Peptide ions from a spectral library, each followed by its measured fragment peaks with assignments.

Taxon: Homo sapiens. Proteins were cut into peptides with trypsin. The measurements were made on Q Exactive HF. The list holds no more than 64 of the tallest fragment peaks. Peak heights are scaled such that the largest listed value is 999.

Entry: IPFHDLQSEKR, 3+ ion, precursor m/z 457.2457
101.071 295 imm Q
102.055 156 imm E
104.053 127
110.071 999 imm H
120.081 451 imm F
129.102 605
130.086 200
136.076 643
143.118 261
147.112 173
154.097 191
155.081 216
159.092 150
159.112 80
171.112 338
172.106 222
175.119 694 y1+
182.092 175
183.149 150 a2+
185.092 76
187.143 81
199.108 86
199.181 215
200.103 101
201.123 76
204.134 82
217.133 446
223.108 388
232.140 129
234.144 107
245.127 140
253.092 241
285.134 196
303.213 356 y2+
321.171 106
321.672 153
322.172 258
331.196 567
358.191 134
367.176 86
382.186 133 int(PFH)
400.160 93 int(FHD)
407.256 97
419.550 173 y10+++
448.736 217
484.230 133
497.214 299 int(PFHD)
506.761 497 y8++
517.277 97
519.289 460 y4+
545.281 174
580.296 164 y9++
610.298 109 b5+
628.828 102 y10++
629.326 185
642.332 332
643.340 529
647.349 176 y5+
661.358 97
662.360 187
715.376 398
760.426 255 y6+
875.457 470 y7+
1012.506 149 y8+
Match confidence: 99%

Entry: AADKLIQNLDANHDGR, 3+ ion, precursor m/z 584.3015
129.066 106
129.103 999
136.076 355
143.082 401 b2+
147.077 121
147.113 137
158.092 94 y1-NH3+
169.134 291
173.129 95
175.119 446 y1+
183.114 99
185.092 89 b4-NH3++
199.181 173 int(LI-CO)
200.140 102
201.124 204
210.026 188
211.010 241
215.139 623
217.137 355
226.082 112
226.119 335
227.176 92 int(LI)
232.141 740 y2+
242.151 104 int(IQ)
243.133 263
244.092 89
244.130 457 int(DK)
258.109 124 b3+
265.119 86
335.158 92 y6++
338.183 84
347.168 250 y3+
357.175 87
357.214 114 int(DKL)
386.204 110 b4+
439.231 115
481.275 185 b5-H2O+
484.228 241 y4+
499.289 433 b5+
501.341 456
509.750 87
567.288 283
598.271 262 y5+
612.374 244 b6+
626.806 89 y11++
632.383 120
636.242 93
669.305 523 y6+
680.376 220
681.382 220
740.431 151 b7+
767.306 114 y7-NH3+
784.333 790 y7+
809.420 99
810.421 111
837.444 85 b8-NH3+
854.469 186 b8+
897.423 133 y8+
907.415 86
923.462 146
924.456 698
1011.465 264 y9+
1053.491 172
1139.517 134 y10+
Match confidence: 99%